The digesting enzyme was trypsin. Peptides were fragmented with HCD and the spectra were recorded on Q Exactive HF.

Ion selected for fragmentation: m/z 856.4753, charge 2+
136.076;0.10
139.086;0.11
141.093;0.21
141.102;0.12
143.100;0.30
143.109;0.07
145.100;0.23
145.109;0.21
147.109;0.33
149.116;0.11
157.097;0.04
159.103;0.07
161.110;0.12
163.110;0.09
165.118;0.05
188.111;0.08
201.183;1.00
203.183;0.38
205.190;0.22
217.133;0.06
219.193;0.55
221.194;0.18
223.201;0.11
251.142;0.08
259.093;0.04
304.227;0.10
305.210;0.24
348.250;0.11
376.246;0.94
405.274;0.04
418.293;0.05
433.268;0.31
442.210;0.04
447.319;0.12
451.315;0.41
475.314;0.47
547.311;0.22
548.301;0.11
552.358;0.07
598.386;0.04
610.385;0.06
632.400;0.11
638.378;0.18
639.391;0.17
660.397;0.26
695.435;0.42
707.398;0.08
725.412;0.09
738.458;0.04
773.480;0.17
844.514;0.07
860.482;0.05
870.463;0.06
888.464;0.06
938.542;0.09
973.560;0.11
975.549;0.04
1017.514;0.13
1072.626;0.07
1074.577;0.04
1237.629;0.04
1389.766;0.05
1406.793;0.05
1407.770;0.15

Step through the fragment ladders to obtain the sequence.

In neutral form, the 2+ precursor at m/z 856.4753 has a mass of 1710.936 Da.

Start at 19.018 (water plus a proton) and follow the y series from the C-terminus:
y1 451.315: +432.297 = K(+304.21)
y2 598.386: +147.071 = F
y3 695.435: +97.049 = P
y(n) 1074.577: +379.142 = a gap, not read here
y(n) 1237.629: +163.052 = Y
Step from the last y ion to MH+: 474.31 = a gap consistent with A + V, or G + L/I, after taking off the terminal +304.21

b ladder, starting at 1.007 for a proton, read from the N-terminus:
b1 376.246: +375.239 = A with the terminal +304.21
b2 475.314: +99.068 = V
b3 638.378: +163.064 = Y
b4 725.412: +87.034 = S
b5 888.464: +163.052 = Y
b6 1017.514: +129.050 = E
MH+ minus water minus the last b ion: 676.42 = a gap, not read here

The sequence assigned to this spectrum is [iTRAQ8plex]-AVYSYEPFK[iTRAQ8plex], and its computed mass is 1710.944 Da.

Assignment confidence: 99%
Assigned peaks:
- 451.32: y1
- 598.39: y2
- 695.44: y3
- 1074.58: y6
- 1237.63: y7
- 376.25: b1
- 475.31: b2
- 638.38: b3
- 725.41: b4
- 888.46: b5
- 1017.51: b6
- 707.40: b4-H2O
- 870.46: b5-H2O
- 348.25: a1
- 447.32: a2
- 610.39: a3
- 860.48: a5
- 136.08: imm. Y
- 305.21: cleaved tag